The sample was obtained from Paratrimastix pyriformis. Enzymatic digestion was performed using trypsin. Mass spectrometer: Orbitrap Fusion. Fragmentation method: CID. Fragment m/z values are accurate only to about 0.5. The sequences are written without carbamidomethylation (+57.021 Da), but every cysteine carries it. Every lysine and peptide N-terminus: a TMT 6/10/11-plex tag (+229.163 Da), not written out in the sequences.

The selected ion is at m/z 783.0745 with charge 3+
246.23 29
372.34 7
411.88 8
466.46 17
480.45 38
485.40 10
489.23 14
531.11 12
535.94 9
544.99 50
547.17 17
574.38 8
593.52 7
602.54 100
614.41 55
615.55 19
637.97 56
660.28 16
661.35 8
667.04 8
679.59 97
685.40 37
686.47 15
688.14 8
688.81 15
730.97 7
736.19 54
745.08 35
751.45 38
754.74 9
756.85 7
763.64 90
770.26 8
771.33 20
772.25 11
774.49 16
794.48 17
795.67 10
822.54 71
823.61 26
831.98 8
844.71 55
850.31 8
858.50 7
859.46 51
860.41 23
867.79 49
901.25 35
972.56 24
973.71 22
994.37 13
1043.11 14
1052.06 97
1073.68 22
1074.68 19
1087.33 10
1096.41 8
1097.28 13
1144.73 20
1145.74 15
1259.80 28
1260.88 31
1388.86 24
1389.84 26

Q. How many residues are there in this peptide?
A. Residues: 19.

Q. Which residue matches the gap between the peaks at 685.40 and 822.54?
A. The interval measures 137.14 and matches histidine (H), residue mass 137.06.

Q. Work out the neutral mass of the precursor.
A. It comes to 2346.202 Da, via (m/z − 1.00728) × 3.

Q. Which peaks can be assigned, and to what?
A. {"246.23": "y2", "372.34": "b2", "411.88": "b6 2+", "480.45": "b7 2+", "485.40": "b3", "544.99": "b8 2+", "547.17": "y4", "593.52": "b9-H2O 2+", "602.54": "b9 2+", "614.41": "b4", "615.55": "b4 isotope", "637.97": "b10 2+", "660.28": "y5", "661.35": "y5 isotope", "679.59": "b11-H2O 2+", "685.40": "b5", "686.47": "b5 isotope", "688.81": "b11 2+", "745.08": "b12 2+", "763.64": "y13 2+", "771.33": "y6-NH3 or b13-H2O 2+", "794.48": "a6", "822.54": "b6", "823.61": "b6 isotope", "831.98": "y14 2+", "844.71": "b14 2+", "858.50": "y15-H2O 2+", "859.46": "y7", "860.41": "y7 isotope", "867.79": "y15 2+", "901.25": "b15 2+", "972.56": "y8", "994.37": "b16 2+", "1073.68": "y9", "1087.33": "b18 2+", "1144.73": "y10", "1145.74": "y10 isotope", "1259.80": "y11", "1388.86": "y12", "1389.84": "y12 isotope"}

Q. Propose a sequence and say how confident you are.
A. AALEAHHEDATLAQIWDAR (very high)

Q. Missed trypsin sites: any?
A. None.

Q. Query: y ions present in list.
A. y2, y4, y5, y7, y8, y9, y10, y11, y12, y13, y14 and y15.

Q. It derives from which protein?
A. pyruvate dehydrogenase (NADP(+)) (B0F472), residues 939 to 957; the same sequence is also encoded elsewhere (other genes: 1).